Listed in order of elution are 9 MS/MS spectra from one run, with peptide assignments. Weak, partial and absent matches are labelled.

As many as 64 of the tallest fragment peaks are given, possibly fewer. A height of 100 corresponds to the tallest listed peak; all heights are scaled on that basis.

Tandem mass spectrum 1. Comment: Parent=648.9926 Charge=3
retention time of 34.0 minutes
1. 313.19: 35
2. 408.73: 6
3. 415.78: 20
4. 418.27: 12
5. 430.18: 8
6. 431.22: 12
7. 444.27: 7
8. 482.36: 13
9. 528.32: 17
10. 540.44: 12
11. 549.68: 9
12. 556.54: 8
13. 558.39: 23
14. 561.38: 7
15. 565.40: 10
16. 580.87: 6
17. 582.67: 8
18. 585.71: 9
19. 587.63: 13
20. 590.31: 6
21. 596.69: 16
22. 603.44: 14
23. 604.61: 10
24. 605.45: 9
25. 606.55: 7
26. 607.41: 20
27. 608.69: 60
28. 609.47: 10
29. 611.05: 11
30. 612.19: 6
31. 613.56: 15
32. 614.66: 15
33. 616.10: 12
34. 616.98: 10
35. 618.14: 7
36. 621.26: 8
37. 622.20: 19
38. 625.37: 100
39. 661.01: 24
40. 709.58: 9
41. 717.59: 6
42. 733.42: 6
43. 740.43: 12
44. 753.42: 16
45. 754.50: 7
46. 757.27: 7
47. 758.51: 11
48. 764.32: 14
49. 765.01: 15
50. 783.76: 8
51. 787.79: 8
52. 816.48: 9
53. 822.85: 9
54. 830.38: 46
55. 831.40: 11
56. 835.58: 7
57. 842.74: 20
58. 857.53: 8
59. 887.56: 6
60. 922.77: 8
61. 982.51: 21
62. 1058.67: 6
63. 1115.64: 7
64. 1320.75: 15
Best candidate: RSAAAADGGD(-18.01)QPLQPPGAAGR
Est. probability: 80%
Runners-up: something unlisted (confidence 20%)
Peak identities:
431.22 y5
625.37 y7
313.19 y7++
753.42 y8
482.36 y10++
757.27 b9
982.51 b11
540.44 b12++
596.69 b13++
1320.75 b14
661.01 b14++
857.53 b19++
607.41 y7-H2O
740.43 b9-NH3
528.32 y6 or b6
709.58 y15++ or b15++
754.50 y8 iso1

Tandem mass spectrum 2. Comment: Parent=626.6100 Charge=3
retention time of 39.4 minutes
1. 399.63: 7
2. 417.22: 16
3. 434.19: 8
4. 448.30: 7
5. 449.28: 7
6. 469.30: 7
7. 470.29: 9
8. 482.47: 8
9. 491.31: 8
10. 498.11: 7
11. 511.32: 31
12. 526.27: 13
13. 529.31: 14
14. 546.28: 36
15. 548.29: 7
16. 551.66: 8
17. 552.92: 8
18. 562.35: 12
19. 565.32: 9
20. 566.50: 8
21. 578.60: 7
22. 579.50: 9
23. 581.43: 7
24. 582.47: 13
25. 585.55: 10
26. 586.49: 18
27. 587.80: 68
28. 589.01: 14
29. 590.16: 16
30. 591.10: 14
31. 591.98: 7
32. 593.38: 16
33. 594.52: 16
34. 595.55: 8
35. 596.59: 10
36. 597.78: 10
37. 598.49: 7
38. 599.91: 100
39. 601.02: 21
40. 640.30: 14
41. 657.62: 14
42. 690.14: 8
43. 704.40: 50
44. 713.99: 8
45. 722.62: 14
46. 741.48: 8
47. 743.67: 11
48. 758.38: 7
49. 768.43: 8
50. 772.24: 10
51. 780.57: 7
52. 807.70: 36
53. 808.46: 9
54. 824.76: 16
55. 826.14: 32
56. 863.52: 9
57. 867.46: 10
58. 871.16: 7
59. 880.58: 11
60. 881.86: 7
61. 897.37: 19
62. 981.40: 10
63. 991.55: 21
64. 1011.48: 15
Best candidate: QASE(-18.01)QNWANYSAEQNR
Est. probability: 50%
Runners-up: QAS(-18.01)EQNWANYSAEQNR (confidence 35%); something unlisted (confidence 15%)
Peak identities under the best match:
417.22 y3
546.28 y4
704.40 y6
867.46 y7
434.19 y7++
981.40 y8
491.31 y8++
526.27 b5
640.30 b6
897.37 b8
1011.48 b9
587.80 b10++
529.31 y4-NH3

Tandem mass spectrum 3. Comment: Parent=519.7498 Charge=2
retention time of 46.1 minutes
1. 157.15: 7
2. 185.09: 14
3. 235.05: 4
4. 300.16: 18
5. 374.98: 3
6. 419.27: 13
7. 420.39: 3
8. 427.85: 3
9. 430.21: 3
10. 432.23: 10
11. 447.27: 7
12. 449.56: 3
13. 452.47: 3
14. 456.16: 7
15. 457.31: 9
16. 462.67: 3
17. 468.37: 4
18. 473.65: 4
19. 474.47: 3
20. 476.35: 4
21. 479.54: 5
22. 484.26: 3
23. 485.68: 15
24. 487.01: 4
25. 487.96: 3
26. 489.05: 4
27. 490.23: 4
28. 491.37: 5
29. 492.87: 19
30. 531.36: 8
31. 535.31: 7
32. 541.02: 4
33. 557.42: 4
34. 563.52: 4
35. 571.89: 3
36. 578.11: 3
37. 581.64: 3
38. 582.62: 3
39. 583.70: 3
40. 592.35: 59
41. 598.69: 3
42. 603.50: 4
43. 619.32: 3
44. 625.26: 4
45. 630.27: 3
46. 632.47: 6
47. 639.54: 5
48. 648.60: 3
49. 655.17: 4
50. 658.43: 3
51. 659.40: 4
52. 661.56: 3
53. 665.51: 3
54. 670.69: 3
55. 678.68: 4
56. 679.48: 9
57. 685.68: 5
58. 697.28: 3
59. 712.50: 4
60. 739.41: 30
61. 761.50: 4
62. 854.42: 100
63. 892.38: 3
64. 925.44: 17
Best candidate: LADFGS(+27.99)C(+57.02)LK
Est. probability: 90%
Peak identities:
535.31 y4
592.35 y5
739.41 y6
854.42 y7
925.44 y8
185.09 b2
300.16 b3
447.27 b4
619.32 b6
892.38 b8
157.15 a2

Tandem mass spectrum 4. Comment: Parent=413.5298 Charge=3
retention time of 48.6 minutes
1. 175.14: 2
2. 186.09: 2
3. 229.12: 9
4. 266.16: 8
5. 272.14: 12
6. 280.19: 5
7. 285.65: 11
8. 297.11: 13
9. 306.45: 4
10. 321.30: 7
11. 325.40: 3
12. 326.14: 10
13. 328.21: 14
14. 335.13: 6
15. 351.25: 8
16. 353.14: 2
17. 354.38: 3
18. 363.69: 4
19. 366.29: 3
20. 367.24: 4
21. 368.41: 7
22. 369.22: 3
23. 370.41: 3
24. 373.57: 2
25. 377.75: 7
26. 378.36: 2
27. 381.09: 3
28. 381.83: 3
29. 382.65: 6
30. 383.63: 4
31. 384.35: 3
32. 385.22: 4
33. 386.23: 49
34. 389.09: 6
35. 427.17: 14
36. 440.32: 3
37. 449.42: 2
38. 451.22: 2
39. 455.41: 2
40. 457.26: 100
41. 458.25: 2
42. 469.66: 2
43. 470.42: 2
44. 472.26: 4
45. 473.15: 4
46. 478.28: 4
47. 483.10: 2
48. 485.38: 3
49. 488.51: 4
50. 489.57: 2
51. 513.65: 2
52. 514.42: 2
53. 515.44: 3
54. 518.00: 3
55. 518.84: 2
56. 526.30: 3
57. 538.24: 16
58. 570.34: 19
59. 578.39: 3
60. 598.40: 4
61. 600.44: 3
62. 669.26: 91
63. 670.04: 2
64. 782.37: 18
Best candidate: (+27.99)-HWADMLANPR
Est. probability: 75%
Runners-up: something unlisted (confidence 25%)
Peak identities:
175.14 y1
272.14 y2
386.23 y3
457.26 y4
229.12 y4++
570.34 y5
285.65 y5++
351.25 y6++
538.24 b4
669.26 b5
782.37 b6
427.17 b7++
326.14 b5-H2O++
458.25 y4 iso1

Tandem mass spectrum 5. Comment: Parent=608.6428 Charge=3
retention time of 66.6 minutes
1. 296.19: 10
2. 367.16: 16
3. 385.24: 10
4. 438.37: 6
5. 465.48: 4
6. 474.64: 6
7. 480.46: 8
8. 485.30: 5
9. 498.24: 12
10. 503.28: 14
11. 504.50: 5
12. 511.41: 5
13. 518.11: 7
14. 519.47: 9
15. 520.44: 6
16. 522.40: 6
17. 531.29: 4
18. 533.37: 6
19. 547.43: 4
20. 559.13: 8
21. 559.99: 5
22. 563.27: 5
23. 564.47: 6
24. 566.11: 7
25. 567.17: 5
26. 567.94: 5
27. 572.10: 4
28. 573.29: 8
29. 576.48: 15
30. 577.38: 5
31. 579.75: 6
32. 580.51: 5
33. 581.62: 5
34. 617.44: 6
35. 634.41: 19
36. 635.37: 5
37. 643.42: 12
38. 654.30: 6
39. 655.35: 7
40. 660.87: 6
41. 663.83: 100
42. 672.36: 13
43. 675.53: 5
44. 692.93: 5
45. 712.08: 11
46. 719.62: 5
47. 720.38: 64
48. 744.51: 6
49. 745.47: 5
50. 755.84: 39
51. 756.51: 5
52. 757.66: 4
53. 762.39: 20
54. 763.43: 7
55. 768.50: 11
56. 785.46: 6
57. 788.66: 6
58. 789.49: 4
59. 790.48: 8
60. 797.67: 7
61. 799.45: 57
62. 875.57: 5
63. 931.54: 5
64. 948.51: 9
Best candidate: DNSQNILYLQMNTLR picked at isotope +1
Est. probability: 99%
Peak identities:
503.28 y4
634.41 y5
762.39 y6
875.57 y7
438.37 y7++
576.48 y9++
672.36 b6
785.46 b7
948.51 b8
660.87 b11++
768.50 b13++
485.30 y4-H2O
654.30 b6-H2O
635.37 y5 iso1
763.43 y6 iso1

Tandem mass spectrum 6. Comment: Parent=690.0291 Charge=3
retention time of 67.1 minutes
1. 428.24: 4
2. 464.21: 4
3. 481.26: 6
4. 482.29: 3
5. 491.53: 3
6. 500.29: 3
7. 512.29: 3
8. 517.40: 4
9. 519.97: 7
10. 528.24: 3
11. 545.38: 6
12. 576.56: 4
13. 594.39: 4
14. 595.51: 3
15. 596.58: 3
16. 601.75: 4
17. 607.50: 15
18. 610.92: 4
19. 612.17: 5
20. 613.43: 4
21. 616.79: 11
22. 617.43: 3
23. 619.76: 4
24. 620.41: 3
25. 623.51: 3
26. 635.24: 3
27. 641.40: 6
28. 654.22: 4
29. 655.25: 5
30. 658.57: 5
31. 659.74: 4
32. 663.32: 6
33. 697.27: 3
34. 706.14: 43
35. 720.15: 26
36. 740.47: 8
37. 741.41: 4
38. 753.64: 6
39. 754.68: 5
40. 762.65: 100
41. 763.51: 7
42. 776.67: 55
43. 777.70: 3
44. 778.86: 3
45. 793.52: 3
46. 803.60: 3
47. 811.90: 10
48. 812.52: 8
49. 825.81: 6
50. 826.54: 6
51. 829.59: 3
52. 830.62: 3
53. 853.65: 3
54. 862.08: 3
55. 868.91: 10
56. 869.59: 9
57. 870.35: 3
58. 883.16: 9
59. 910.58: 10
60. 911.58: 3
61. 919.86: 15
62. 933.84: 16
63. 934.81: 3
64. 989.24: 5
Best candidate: (+27.99)-TTTNVLGDSLGAGIVEHLSR
Est. probability: 25%
Runners-up: TTT(+27.99)NVLGDSLGAGIVEHLSR (confidence 20%); T(+27.99)TTNVLGDSLGAGIVEHLSR (confidence 20%); TT(+27.99)TNVLGDSLGAGIVEHLSR (confidence 20%)
Peak identities under the best match:
512.29 y4
740.47 y6
853.65 y7
910.58 y8
706.14 y14++
762.65 y15++
811.90 y16++
868.91 y17++
919.86 y18++
545.38 b5
741.41 y6 iso1
911.58 y8 iso1

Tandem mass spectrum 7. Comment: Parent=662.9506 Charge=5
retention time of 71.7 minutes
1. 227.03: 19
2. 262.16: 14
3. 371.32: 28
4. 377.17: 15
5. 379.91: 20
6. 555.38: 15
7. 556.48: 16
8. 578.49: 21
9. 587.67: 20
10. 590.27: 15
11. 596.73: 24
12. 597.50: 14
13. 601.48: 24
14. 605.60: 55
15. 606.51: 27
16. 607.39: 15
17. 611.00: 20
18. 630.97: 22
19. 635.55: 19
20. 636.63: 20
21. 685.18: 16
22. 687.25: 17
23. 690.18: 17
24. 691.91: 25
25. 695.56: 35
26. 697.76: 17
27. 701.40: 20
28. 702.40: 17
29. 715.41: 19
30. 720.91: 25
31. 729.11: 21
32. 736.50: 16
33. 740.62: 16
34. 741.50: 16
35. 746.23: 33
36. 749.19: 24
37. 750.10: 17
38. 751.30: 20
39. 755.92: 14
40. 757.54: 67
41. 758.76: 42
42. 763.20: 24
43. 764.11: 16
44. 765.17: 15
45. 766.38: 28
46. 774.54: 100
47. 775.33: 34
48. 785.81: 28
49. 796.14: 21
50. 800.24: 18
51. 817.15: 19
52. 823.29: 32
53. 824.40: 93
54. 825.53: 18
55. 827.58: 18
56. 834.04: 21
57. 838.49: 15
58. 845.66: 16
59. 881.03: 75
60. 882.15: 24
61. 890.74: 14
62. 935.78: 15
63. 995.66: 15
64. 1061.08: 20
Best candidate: IITHPNFN(+0.98)GNTLDNDIMLIKLSSPATLNSR
Est. probability: 25%
Runners-up: IITHPN(+0.98)FNGNTLDNDIMLIKLSSPATLNSR (confidence 5%); IITHPNFNGNTLDNDIMLIKLSSPATLNSR picked at isotope +1 (confidence 5%); something unlisted (confidence 65%)
Peak identities under the best match:
262.16 y2
590.27 y5
379.91 y7++
227.03 b2
823.29 b7
555.38 b10++
605.60 b11++

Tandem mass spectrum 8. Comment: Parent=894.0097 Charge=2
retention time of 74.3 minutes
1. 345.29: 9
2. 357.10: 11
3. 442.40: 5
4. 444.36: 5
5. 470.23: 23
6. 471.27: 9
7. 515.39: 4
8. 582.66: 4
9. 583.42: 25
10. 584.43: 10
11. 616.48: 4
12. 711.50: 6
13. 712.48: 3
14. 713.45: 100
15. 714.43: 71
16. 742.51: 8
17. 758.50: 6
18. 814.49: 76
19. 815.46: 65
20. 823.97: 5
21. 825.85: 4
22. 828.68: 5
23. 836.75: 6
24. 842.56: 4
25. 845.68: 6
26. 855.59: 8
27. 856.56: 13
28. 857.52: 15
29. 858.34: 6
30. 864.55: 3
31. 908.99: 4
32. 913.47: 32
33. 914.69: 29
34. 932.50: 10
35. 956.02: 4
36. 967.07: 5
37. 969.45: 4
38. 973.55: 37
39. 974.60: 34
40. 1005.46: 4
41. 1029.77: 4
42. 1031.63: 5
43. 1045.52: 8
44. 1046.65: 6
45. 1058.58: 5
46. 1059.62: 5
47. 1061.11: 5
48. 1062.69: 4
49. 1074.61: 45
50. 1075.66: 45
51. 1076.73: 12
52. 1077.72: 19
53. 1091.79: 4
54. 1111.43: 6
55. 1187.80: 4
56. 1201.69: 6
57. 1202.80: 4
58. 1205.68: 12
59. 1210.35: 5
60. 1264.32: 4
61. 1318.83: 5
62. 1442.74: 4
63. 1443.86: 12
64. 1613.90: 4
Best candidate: (+27.99)-TINILQYVTPTAVGIR
Est. probability: 90%
Peak identities:
345.29 y3
444.36 y4
515.39 y5
616.48 y6
713.45 y7
814.49 y8
913.47 y9
357.10 b3
470.23 b4
583.42 b5
711.50 b6
973.55 b8
1074.61 b9
1442.74 b13
1058.58 y10-H2O
1059.62 y10-NH3
856.56 b7-H2O
857.52 b7-NH3
442.40 a4
471.27 b4 iso1
584.43 b5 iso1
712.48 b6 iso1
858.34 b7-NH3 iso1

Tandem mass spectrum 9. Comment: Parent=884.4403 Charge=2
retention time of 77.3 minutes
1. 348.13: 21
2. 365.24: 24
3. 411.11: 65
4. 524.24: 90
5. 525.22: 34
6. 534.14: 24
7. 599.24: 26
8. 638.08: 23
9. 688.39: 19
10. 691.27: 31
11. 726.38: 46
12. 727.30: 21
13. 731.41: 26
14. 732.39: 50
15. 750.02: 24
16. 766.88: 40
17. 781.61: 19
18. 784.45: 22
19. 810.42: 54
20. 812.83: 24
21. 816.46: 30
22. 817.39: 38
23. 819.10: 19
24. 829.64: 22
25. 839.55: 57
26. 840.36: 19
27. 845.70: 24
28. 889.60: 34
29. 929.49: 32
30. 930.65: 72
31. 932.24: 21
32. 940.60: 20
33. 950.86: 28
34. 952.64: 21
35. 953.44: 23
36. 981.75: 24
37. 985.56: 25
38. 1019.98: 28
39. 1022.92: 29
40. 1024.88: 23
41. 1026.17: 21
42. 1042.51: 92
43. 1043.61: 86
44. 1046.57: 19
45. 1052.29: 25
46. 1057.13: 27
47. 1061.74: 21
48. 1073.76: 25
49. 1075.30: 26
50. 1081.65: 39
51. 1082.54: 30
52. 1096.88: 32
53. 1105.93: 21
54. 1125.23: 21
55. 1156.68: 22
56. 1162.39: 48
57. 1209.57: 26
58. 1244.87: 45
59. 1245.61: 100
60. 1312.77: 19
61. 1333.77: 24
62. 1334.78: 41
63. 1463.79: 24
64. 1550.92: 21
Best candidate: (+27.99)-DGPLLYELLQYESSL
Est. probability: 90%
Peak identities:
726.38 y6
839.55 y7
952.64 y8
1081.65 y9
1244.87 y10
411.11 b4
524.24 b5
816.46 b7
929.49 b8
1042.51 b9
1333.77 b11
1550.92 y13-NH3
525.22 b5 iso1
727.30 y6 iso1
840.36 y7 iso1
1082.54 y9 iso1

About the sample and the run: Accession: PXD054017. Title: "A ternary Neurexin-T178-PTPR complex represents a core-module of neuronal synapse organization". The study's record names Mus musculus and Rattus norvegicus. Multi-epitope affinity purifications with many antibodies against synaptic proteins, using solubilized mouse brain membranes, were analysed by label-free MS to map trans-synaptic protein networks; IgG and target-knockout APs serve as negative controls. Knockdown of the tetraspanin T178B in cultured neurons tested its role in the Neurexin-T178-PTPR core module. Sample details: material: brain membrane fraction; treatment: affinity purification with anti-XKR6; method: Orbitrap Elite, CID top10. Cleavage enzyme: trypsin. Fragmentation = CID. Fragments were measured at unit resolution, so match them within 0.5 m/z.